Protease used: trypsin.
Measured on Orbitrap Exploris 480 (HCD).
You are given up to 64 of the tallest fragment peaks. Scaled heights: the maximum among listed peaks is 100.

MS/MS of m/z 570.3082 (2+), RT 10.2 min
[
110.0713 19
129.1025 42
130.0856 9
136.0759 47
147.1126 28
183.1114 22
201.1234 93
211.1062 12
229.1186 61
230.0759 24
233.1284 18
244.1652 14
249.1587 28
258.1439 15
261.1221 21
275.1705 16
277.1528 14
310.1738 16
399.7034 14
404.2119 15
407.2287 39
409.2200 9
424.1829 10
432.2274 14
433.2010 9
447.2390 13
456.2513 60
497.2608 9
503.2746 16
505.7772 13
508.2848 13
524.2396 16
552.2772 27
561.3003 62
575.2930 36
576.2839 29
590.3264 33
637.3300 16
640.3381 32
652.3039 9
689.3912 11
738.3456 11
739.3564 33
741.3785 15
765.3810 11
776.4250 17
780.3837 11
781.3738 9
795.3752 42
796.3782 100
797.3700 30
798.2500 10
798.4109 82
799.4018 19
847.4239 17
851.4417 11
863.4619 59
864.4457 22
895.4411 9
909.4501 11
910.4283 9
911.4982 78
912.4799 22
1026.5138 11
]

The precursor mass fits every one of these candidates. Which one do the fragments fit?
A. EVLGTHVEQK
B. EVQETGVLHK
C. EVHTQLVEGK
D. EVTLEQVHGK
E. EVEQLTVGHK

(A)

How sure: near certain
Labelled peaks:
  110.0713 immonium H
  129.1025 y1-18
  130.0856 y1-17
  147.1126 y1
  201.1234 a2
  211.1062 b2-18
  229.1186 b2
  258.1439 y2-17
  275.1705 y2
  399.7034 y7^2
  404.2119 y3
  409.2200 internal-LGTH
  447.2390 y8-18^2
  456.2513 y8^2
  497.2608 b9^2
  503.2746 y4
  505.7772 y9^2
  561.3003 precursor-18^2
  637.3300 b6
  640.3381 y5
  741.3785 y6
  781.3738 y7-17
  798.4109 y7
  847.4239 b8-18
  911.4982 y8